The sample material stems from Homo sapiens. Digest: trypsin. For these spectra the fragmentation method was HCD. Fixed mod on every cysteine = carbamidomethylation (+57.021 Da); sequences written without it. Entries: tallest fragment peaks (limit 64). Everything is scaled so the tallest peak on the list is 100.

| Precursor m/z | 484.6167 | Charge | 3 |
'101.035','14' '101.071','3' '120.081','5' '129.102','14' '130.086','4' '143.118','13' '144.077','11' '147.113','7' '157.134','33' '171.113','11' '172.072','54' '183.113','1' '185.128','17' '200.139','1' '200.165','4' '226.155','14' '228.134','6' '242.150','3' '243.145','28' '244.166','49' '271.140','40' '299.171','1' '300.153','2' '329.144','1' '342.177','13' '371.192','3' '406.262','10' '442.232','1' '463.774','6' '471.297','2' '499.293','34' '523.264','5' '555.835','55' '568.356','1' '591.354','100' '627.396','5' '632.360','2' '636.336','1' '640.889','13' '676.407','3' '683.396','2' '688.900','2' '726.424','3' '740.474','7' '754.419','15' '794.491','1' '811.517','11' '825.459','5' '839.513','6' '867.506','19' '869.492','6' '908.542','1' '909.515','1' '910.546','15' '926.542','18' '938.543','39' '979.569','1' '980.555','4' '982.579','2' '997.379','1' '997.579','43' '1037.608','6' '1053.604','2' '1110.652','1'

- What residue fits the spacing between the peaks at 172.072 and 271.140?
  The separation is 99.068, consistent with valine (V) at residue mass 99.068.

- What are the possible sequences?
  [+43.0058]-GAVAIADAIRGGLPK (firm)

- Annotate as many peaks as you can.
  y1 147.113
y2 244.166
y5 471.297
y6 627.396
y7 740.474
y8 811.517
y8++ 406.262
y9 926.542
y9++ 463.774
y10 997.579
y10++ 499.293
y11++ 555.835
y12++ 591.354
y13++ 640.889
y14++ 676.407
b1 101.035
b2 172.072
b3 271.140
b4 342.177
y1-H2O 129.102
y1-NH3 130.086
y2-H2O 226.155
y8-NH3 794.491
y9-NH3 909.515
y10-H2O 979.569
y10-NH3 980.555
a2 144.077
a3 243.145
precursor++ 726.424
int(AV-CO) 143.118
int(AI-CO) 157.134
int(AV) 171.113
int(AI) 185.128
int(GGL) 228.134
int(AVA) 242.150
int(IAD) 300.153
int(AIAD) 371.192

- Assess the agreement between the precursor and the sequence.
  A theoretical m/z of 484.6158 puts the error at +1.8 ppm.

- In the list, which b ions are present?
  b1, b2, b3 and b4.